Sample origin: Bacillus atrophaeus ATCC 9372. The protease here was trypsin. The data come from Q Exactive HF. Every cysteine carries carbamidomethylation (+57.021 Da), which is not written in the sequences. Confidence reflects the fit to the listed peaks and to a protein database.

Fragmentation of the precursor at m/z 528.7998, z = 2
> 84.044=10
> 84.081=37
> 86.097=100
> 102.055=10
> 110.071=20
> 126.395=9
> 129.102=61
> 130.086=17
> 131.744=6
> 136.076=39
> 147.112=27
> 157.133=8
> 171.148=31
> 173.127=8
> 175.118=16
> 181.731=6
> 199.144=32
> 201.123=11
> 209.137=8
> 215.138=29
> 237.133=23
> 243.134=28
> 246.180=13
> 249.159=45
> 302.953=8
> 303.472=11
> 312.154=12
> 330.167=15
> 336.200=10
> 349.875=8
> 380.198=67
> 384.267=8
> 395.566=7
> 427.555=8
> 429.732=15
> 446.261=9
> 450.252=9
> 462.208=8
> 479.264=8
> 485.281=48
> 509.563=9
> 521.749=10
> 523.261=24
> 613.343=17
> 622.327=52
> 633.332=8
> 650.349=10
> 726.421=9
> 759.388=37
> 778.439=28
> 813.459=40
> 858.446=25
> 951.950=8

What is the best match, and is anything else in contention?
{"VVVHVSNFR": "very high"}

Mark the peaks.
110.071 -> imm. H, 171.148 -> a(2), 175.118 -> y(1), 199.144 -> b(2), 336.200 -> internal VVH, 380.198 -> y(6)²⁺, 429.732 -> y(7)²⁺, 479.264 -> y(8)²⁺, 523.261 -> y(4), 622.327 -> y(5), 759.388 -> y(6)